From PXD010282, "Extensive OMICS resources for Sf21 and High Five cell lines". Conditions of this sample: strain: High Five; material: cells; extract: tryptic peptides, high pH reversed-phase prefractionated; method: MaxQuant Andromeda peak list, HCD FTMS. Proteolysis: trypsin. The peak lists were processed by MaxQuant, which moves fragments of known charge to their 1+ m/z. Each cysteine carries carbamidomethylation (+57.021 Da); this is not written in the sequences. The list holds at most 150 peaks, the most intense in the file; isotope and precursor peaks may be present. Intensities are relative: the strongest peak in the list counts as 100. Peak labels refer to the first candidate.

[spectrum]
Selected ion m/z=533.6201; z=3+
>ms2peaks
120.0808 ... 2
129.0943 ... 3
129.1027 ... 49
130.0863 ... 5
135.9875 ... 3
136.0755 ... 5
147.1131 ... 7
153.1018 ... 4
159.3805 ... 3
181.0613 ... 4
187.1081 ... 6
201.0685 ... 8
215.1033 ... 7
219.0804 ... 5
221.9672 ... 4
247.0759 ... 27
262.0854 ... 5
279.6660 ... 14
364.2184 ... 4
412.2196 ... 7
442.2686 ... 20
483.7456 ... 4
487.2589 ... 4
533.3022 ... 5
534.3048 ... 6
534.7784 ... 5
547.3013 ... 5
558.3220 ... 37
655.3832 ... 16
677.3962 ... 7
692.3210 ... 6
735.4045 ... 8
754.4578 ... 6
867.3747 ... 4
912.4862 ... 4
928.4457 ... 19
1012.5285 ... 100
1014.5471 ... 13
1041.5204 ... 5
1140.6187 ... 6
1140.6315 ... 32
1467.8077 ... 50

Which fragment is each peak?
147.1131 y1; 558.3220 y5; 279.6660 y5++; 1012.5285 y9; 1140.6315 y10; 1467.8077 y13; 247.0759 b2; 928.4457 b8; 1041.5204 b9; 129.1027 y1-H2O; 130.0863 y1-NH3; 219.0804 a2; 187.1081 int DV-CO; 215.1033 int DV; 412.2196 int PEGK

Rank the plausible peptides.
{"MDVIKPEDLPEGKK": "99%"}

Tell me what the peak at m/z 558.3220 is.
Assignment for m/z 558.3220: y5, i.e. the last 5 residues (PEGKK), charge 1+.